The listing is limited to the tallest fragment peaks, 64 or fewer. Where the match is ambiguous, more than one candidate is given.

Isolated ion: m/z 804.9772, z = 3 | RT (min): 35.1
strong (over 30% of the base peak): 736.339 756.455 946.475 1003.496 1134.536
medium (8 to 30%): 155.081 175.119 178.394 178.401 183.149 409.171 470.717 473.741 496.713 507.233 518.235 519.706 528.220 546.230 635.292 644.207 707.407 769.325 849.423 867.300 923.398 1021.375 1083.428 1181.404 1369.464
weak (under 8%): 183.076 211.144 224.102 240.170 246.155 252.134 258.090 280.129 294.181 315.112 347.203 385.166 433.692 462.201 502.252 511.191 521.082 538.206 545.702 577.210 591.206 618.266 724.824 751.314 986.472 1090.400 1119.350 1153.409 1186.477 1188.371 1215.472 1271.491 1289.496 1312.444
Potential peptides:
* [+42.0106]-AS[+79.9663]PEHPGS[+79.9663]PGC[+57.0215]MGPITQC[+57.0215]TAR: 99%
Calculated mass: 2411.9099 Da
Explained intensity: 67%
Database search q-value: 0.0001
Species: Homo sapiens
Observed mass: 2411.910 Da
Peaks accounted for:
736.339 → y6
1003.496 → y9
946.475 → y8
1134.536 → y10
183.149 → int(PI-CO)
635.292 → y5
849.423 → y7
507.233 → y4
473.741 → y8²⁺
1021.375 → b10-H3PO4
546.230 → b5-H3PO4
867.300 → b8-H3PO4
155.081 → int(PG)
1369.464 → b13-H3PO4
1181.404 → b11-H3PO4
175.119 → y1
644.207 → b5
409.171 → b4-H3PO4
518.235 → int(PEHPG)
511.191 → b10-H3PO4²⁺
347.203 → y3
1119.350 → b10
211.144 → int(PI)
246.155 → y2
618.266 → y5-NH3
502.252 → y9²⁺
280.129 → b3-H3PO4
315.112 → int(PGC[+57.0215])
1312.444 → b12-H3PO4
591.206 → b11-H3PO4²⁺
183.076 → b2-H3PO4
724.824 → y13²⁺
986.472 → y9-NH3

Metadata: The sample is from Homo sapiens. The sample: extract: phosphopeptide enrichment (Fe-NTA). Cleaved with trypsin. Run on Orbitrap Fusion Lumos, fragmented with HCD.